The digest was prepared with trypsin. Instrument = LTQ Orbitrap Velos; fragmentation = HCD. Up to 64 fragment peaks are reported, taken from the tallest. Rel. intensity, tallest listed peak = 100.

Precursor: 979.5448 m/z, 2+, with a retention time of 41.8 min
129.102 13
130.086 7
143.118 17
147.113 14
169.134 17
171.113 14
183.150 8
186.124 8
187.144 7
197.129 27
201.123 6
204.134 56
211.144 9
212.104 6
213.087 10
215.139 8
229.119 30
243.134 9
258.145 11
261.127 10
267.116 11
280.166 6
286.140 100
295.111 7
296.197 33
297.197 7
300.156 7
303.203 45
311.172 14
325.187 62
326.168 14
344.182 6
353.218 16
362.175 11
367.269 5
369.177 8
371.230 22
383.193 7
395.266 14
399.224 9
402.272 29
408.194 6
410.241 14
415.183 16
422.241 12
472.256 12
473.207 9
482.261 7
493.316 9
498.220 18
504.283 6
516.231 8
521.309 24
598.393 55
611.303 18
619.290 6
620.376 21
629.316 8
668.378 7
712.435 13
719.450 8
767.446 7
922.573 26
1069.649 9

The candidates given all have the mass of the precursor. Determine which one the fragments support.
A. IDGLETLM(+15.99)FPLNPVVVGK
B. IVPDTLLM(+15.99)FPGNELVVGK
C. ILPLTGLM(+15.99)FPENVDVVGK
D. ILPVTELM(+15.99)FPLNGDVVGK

Answer: A
b and y ions matched in the spectrum: 12 for A, 4 for B, 4 for C and 4 for D.

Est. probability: 90%
Explained peaks:
147.113: y1
204.134: y2
303.203: y3
402.272: y4
598.393: y6
712.435: y7
922.573: y9
1069.649: y10
229.119: b2
286.140: b3
399.224: b4
629.316: b6
129.102: y1-H2O
130.086: y1-NH3
186.124: y2-H2O
611.303: b6-H2O
201.123: a2
258.145: a3
371.230: a4
143.118: internal GL-CO
169.134: internal PV-CO
171.113: internal GL
183.150: internal PL-CO
187.144: internal TL-CO
197.129: internal PV
211.144: internal PL
212.104: internal NP
215.139: internal TL
243.134: internal LE
261.127: internal LM(+15.99)
267.116: internal M(+15.99)F-CO
295.111: internal M(+15.99)F
296.197: internal PVV
300.156: internal GLE
311.172: internal NPV
325.187: internal PLN
344.182: internal LET
362.175: internal TLM(+15.99)
395.266: internal PVVV
408.194: internal LM(+15.99)F
410.241: internal NPVV
415.183: internal DGLE
422.241: internal PLNP
472.256: internal FPLN
521.309: internal PLNPV
620.376: internal PLNPVV